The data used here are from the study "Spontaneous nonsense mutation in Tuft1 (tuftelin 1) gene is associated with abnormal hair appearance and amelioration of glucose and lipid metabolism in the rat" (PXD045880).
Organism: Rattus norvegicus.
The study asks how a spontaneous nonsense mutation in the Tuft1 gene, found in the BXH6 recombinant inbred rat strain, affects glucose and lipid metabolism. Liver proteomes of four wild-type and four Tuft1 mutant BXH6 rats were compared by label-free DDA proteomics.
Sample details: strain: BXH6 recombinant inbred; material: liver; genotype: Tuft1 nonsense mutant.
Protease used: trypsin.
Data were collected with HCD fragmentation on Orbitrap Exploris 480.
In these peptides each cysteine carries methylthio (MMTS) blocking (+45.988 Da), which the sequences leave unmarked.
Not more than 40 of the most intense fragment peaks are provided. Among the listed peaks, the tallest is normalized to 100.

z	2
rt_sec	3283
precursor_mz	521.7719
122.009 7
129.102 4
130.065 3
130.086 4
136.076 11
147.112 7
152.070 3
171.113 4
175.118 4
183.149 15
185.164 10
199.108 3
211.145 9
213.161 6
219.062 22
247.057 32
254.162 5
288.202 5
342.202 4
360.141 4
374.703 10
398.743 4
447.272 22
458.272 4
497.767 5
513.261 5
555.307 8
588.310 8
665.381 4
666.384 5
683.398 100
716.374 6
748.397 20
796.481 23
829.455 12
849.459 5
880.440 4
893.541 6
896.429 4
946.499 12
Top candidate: CPLPRPWK
ID confidence: confident, 98%
Modifications: only the fixed ones
Elemental formula: C48H75N13O9S2
Matched intensity: 65%
Organism: Rattus norvegicus
Order not shown by the fragments: P4-W7
Matched peaks: y5 at 683.40; b2 at 247.06; y6 at 796.48; a2 at 219.06; y7 2+ at 447.27; internal-PL-CO at 183.15; internal-PL at 211.15; y1 at 147.11; a1 at 122.01; y7 at 893.54; internal-PR at 254.16; precursor-NH3 2+ at 513.26; y5 2+ at 342.20; y1-NH3 at 130.09; y1-H2O at 129.10; b3 at 360.14; y6 2+ at 398.74; b7 at 896.43